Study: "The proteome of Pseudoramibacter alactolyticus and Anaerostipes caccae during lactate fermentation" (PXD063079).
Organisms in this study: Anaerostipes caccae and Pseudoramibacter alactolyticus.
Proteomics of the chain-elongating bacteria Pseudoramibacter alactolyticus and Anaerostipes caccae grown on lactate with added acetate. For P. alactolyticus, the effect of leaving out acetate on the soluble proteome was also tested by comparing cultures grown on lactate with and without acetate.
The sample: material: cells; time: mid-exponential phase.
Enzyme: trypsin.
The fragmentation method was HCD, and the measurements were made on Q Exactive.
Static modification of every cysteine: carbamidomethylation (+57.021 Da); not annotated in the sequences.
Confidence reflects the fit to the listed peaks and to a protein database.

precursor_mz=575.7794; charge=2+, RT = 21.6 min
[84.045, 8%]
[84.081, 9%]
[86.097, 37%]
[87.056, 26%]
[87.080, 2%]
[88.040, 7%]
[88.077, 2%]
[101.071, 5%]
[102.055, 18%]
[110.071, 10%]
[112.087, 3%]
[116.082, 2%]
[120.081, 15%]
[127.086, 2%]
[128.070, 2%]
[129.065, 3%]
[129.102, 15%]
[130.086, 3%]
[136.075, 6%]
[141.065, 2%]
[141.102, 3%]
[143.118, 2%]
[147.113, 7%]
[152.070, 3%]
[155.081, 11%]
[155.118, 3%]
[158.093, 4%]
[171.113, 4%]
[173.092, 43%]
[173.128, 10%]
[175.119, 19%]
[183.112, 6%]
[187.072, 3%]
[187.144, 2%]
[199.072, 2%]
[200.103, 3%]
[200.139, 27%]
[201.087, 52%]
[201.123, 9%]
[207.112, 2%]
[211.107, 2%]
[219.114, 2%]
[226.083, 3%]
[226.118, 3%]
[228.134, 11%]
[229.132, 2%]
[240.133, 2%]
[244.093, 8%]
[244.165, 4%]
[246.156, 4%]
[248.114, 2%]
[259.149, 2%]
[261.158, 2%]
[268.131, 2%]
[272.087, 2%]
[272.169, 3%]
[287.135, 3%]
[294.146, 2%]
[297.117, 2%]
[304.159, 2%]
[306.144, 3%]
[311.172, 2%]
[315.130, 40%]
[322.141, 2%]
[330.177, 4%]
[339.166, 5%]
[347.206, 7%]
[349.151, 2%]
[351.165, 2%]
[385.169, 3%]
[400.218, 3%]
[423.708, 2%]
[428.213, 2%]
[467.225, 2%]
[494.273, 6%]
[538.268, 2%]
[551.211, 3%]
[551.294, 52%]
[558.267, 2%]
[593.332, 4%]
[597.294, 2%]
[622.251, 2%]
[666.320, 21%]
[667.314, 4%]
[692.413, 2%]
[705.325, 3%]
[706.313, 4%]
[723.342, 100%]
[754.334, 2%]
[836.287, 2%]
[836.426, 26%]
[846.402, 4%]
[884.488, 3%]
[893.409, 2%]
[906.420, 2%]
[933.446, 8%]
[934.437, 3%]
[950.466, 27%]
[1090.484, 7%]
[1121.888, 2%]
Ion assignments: 175.12 y1 +R; 246.16 y2 +A; 347.21 y3 +T; 494.27 y4 +F; 551.29 y5 +G; 666.32 y6 +D; 723.34 y7 +G; 836.43 y8 +L; 950.47 y9 +N; 201.09 b2 +AE; 315.13 b3 +N; 428.21 b4 +L; 158.09 y1-NH3; 229.13 y2-NH3; 330.18 y3-NH3; 705.33 y7-H2O; 706.31 y7-NH3; 933.45 y9-NH3; 297.12 b3-H2O; 467.23 b5-H2O; 173.09 a2; 287.14 a3; 400.22 a4; 143.12 LG-CO internal; 171.11 LG internal; 200.14 NL-CO internal; 226.08 EN-H2O internal; 228.13 NL internal; 244.09 EN internal; 306.14 GFT internal; 84.05 imm E-H2O; 86.10 imm L/I; 87.06 imm N; 88.04 imm D; 102.06 imm E; 112.09 imm R-NH3; 120.08 imm F
Matches: {"AENLGDGFTAR": "high, 99%"}
Modified residues: none | Formula: C48H75N15O18 | Calculated mass: 1149.5415 Da | Share of listed intensity explained: 73% | Bonds covered: 9 of 10 | Species: Pseudoramibacter alactolyticus | Stretches of unproven order: A1-E2